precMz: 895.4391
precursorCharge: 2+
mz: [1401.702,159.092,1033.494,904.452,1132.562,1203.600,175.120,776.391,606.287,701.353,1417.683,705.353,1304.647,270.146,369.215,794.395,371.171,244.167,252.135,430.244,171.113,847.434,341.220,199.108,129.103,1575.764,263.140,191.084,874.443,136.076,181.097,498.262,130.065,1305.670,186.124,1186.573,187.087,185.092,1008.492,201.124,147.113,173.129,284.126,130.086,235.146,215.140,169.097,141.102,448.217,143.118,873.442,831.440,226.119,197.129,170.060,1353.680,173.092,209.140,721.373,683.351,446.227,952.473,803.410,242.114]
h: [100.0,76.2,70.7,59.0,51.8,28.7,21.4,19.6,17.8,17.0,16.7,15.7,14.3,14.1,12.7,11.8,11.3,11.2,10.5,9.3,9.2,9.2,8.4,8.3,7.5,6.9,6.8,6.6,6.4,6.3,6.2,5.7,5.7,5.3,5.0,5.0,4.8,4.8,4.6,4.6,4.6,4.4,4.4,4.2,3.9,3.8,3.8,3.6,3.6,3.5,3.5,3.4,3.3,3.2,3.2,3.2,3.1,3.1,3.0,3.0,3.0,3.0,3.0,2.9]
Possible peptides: {"TTWPTAVEGAAVSASGER": 0.99}
PTMs: none | Formula: C76H120N22O28 | Monoisotopic mass: 1788.8642 Da | Precursor mass error: -0.3 ppm | Source protein: Mycothiol-dependent maleylpyruvate isomerase (SRIMR7_21090, A0ABY3Z2V4) | Organism: Streptomyces rimosus | Precursor neutral mass: 1788.864 Da
Interpreted peaks: 143.118 [AV-28 internal] | 159.092 [immonium W] | 171.113 [AV internal] | 173.092 [TA internal] | 175.120 [y1] | 181.097 [PT-18 internal] | 185.092 [b2-18] | 199.108 [PT internal] | 252.135 [PTA-18 internal] | 270.146 [PTA internal] | 369.215 [PTAV internal] | 371.171 [b3-18] | 448.217 [y4] | 606.287 [y6] | 701.353 [y15^2+] | 705.353 [y7] | 776.391 [y8] | 794.395 [y16^2+] | 847.434 [y9] | 904.452 [y10] | 1033.494 [y11] | 1132.562 [y12] | 1186.573 [y13-17] | 1203.600 [y13] | 1304.647 [y14] | 1401.702 [y15]

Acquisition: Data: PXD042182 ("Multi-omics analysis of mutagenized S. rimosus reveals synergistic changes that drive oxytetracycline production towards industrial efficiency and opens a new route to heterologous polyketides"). The sample material stems from Streptomyces rimosus subsp. rimosus. Conditions of this sample: material: cells. Digestion of the proteins employed trypsin. For these measurements the instrument was Q Exactive HF. Fragment peaks have been charge-reduced to 1+ wherever their charge could be determined.